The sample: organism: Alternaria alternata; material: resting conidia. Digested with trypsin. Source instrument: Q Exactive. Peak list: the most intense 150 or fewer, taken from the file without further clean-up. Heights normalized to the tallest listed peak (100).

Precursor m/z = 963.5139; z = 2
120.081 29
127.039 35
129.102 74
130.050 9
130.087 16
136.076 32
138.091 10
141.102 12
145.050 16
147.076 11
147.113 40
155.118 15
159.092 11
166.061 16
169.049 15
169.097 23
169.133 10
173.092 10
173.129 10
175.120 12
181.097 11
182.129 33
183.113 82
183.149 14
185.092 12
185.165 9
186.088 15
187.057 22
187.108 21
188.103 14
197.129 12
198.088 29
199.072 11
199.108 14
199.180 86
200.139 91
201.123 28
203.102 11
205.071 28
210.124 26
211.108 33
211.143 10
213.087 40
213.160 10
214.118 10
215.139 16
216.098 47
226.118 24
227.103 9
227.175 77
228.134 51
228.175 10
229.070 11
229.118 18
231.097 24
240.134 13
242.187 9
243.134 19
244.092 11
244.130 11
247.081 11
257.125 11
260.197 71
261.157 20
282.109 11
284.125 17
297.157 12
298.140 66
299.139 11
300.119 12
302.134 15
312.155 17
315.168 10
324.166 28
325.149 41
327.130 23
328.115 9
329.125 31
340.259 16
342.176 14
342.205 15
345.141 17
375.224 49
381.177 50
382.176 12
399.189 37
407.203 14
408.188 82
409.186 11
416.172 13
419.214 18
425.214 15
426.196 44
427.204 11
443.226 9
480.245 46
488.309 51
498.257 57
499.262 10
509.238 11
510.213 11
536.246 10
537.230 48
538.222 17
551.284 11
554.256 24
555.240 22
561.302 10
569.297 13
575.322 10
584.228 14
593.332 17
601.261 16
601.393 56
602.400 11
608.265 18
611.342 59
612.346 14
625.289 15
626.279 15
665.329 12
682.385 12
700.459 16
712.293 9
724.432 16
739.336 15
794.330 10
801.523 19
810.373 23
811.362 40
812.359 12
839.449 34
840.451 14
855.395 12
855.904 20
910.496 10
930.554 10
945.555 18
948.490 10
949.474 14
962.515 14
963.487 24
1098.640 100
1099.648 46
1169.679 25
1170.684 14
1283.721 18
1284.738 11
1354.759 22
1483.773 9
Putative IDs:
- QVNTEANAPAETVIIDLK	very high, 99%
Chemical formula: C83H140N22O30 | Calculated monoisotopic mass: 1925.0106 Da | Precursor mass error: +1.4 ppm | Intensity explained: 44% | Bond coverage: 14 of 17 | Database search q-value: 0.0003
Peak labels: [(129.10, "y1-H2O"), (130.09, "y1-NH3"), (147.11, "y1"), (200.14, "a2"), (210.12, "b2-H2O"), (211.11, "b2-NH3"), (228.13, "b2"), (240.13, "internal APA"), (242.19, "y2-H2O"), (257.13, "internal ANA"), (260.20, "y2"), (284.13, "internal TEA-H2O"), (297.16, "internal VNT-H2O"), (298.14, "internal PAE"), (302.13, "internal TEA"), (315.17, "internal VNT"), (324.17, "b3-H2O"), (325.15, "b3-NH3"), (327.13, "internal NTE-H2O"), (342.18, "b3"), (342.21, "internal IID"), (345.14, "internal NTE"), (375.22, "y3"), (399.19, "internal PAET"), (425.21, "b4-H2O"), (426.20, "b4-NH3"), (443.23, "b4"), (488.31, "y4"), (498.26, "internal PAETV"), (499.26, "internal PAETV M+1"), (554.26, "b5-H2O"), (555.24, "b5-NH3"), (601.39, "y5"), (602.40, "y5 M+1"), (611.34, "internal PAETVI"), (612.35, "internal PAETVI M+1"), (625.29, "b6-H2O"), (626.28, "b6-NH3"), (700.46, "y6"), (739.34, "b7-H2O"), (810.37, "b8-H2O"), (811.36, "b8-NH3"), (812.36, "b8-NH3 M+1"), (930.55, "y8"), (1098.64, "y10"), (1099.65, "y10 M+1"), (1169.68, "y11"), (1170.68, "y11 M+1"), (1283.72, "y12"), (1354.76, "y13")]